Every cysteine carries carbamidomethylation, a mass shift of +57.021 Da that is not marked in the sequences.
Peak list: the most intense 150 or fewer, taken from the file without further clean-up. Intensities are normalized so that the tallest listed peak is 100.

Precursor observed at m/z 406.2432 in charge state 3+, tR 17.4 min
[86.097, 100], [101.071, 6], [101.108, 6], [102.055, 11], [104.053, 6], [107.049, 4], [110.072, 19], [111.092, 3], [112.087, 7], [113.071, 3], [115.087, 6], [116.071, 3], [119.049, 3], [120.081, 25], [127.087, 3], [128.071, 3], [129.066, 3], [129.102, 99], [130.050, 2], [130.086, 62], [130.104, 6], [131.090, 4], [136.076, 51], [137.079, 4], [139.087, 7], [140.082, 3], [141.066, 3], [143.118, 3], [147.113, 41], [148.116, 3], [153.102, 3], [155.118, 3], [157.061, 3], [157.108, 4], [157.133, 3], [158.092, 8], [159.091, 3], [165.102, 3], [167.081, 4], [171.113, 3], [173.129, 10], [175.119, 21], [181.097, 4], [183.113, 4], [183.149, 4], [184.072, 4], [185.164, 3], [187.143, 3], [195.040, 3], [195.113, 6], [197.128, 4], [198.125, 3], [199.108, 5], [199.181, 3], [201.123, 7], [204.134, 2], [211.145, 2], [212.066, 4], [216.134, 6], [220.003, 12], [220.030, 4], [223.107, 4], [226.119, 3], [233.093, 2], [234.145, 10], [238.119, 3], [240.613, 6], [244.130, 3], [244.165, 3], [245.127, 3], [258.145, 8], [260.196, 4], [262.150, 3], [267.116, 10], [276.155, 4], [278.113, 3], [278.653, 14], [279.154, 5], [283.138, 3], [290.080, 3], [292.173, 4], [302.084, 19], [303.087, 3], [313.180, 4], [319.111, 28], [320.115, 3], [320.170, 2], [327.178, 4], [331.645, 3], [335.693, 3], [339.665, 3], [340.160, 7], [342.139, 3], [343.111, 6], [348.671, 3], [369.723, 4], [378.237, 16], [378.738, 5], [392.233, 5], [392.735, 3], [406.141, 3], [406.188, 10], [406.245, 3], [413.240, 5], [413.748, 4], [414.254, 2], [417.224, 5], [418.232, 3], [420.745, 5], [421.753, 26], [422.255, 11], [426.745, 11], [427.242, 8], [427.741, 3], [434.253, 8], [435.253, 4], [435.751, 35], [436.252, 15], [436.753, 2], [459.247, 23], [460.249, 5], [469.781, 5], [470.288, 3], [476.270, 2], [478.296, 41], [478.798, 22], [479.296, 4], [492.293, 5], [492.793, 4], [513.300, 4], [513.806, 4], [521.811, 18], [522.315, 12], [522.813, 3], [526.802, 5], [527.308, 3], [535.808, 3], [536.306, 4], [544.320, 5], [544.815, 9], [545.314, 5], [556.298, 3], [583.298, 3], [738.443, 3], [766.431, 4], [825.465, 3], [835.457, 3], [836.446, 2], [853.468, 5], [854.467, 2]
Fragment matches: 147.11 (y1); 234.15 (y2); 320.17 (b2); 476.27 (b3); 335.69 (b5^2); 392.23 (b6^2); 435.75 (b7^2); 492.29 (b8^2); 535.81 (b9^2); 129.10 (y1-H2O); 130.09 (y1-NH3); 216.13 (y2-H2O); 521.81 (y9-H2O^2); 459.25 (b3-NH3); 556.30 (b4-NH3); 278.65 (b4-NH3^2); 327.18 (b5-NH3^2); 766.43 (b6-NH3); 853.47 (b7-NH3); 426.75 (b7-H2O^2); 526.80 (b9-H2O^2); 406.25 (parent^3); 173.13 (int. LS-CO); 183.11 (int. LS-H2O); 183.15 (int. PL-CO); 195.11 (int. PP); 201.12 (int. LS); 211.15 (int. PL); 417.22 (int. YRP); 86.10 (L/I immonium); 101.11 (K immonium); 112.09 (R-NH3 immonium); 136.08 (Y immonium); 130.10 (y1-H2O isotope); 131.09 (y1-NH3 isotope); 137.08 (Y immonium isotope); 148.12 (y1 isotope); 279.15 (b4-NH3^2 isotope); 392.74 (b6^2 isotope); 436.25 (b7^2 isotope); 436.75 (b7^2 2nd isotope); 460.25 (b3-NH3 isotope); 492.79 (b8^2 isotope); 522.32 (y9-H2O^2 isotope); 522.81 (y9-H2O^2 2nd isotope); 527.31 (b9-H2O^2 isotope); 536.31 (b9^2 isotope); 854.47 (b7-NH3 isotope)
Proposed peptides: {"RYRPPLSLSK": "90%"}
Modified residues: none
Elemental formula: C55H93N17O14
Share of listed intensity explained: 51%
Backbone bonds with an ion: 7 of 9
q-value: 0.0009
Residues whose order the peaks leave open: R1-Y2

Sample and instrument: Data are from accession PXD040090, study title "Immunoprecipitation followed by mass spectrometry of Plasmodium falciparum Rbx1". Organism: Plasmodium falciparum 3D7. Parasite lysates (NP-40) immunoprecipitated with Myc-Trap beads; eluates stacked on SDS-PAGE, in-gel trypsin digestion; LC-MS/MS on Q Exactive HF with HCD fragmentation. Sample details: genotype: episomal PfRbx1-myc expression; treatment: Myc-Trap immunoprecipitation; extract: anti-Myc immunoprecipitate eluate. The digesting enzyme was trypsin. Instrument: Q Exactive HF, HCD.